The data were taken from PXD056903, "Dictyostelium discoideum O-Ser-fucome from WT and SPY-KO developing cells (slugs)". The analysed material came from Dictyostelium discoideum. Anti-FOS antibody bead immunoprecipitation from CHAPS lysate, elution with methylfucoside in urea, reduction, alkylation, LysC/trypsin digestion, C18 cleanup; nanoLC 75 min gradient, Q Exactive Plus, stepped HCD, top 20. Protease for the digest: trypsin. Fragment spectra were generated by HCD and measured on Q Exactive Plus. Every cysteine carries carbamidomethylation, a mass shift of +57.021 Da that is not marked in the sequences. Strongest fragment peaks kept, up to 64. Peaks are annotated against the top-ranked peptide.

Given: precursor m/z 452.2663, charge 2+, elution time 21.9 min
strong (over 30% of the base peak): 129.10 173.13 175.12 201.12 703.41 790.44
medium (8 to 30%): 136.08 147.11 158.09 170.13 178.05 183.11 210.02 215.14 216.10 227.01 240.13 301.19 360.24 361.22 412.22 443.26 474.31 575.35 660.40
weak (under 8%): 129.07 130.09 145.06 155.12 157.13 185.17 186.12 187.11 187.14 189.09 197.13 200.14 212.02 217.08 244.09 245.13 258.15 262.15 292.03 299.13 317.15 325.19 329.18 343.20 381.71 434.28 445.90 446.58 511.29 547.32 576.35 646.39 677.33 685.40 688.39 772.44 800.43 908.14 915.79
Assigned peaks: y1 +R (175.12), y2 +S (262.15), y3 +V (361.22), y4 +I (474.31), y5 +T (575.35), y6 +A (646.39), y7 +G (703.41), y8 +S (790.44), b2 +IS (201.12), b3 +G (258.15), b4 +A (329.18), y1-NH3 (158.09), y2-NH3 (245.13), y7-H2O (685.40), y7-H2O(2+) (343.20), y8-H2O (772.44), b2-H2O (183.11), b3-H2O (240.13), b5-H2O (412.22), a2 (173.13), a4 (301.19), precursor-H2O(2+) (443.26), internal GA (129.07), internal SG (145.06), internal VS (187.11), internal TI-CO (187.14), internal TI-H2O (197.13), internal TI (215.14), internal SGA (216.10), internal SGAT (317.15)
Proposed sequence: ISGATIVSR, almost certain, 99%
Mods: none
Formula: C38H70N12O13
Calculated monoisotopic mass: 902.5185 Da
Precursor mass error: -0.5 ppm
Bond coverage: 8 of 8
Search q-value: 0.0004
Order not shown by the fragments: none